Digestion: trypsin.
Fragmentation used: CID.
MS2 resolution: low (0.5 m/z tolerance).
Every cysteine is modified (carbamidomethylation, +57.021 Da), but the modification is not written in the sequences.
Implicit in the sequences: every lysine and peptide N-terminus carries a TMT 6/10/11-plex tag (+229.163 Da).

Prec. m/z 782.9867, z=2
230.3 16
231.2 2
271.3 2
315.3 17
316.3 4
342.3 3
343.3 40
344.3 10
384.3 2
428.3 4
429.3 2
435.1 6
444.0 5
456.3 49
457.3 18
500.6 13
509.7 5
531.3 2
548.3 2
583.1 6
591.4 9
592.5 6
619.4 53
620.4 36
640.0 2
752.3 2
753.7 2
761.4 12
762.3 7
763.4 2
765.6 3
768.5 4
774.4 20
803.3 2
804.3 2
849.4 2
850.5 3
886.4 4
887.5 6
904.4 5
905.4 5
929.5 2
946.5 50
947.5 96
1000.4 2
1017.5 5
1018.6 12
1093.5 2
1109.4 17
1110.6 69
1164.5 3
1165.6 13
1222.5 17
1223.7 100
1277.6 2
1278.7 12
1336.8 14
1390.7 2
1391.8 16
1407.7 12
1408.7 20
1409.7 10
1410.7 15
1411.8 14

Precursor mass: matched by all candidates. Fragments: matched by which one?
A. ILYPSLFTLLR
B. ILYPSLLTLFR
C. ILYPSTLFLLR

Candidate C: ILYPSTLFLLR.

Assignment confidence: very strong, 99%
Annotated peaks: 548.3 -> y4; 946.5 -> y8; 1109.4 -> y9; 1222.5 -> y10; 343.3 -> b1; 456.3 -> b2; 619.4 -> b3; 904.4 -> b6; 1017.5 -> b7; 1164.5 -> b8; 1277.6 -> b9; 1390.7 -> b10; 929.5 -> y8-17; 886.4 -> b6-18; 887.5 -> b6-17; 315.3 -> a1; 428.3 -> a2; 591.4 -> a3; 457.3 -> b2 isotope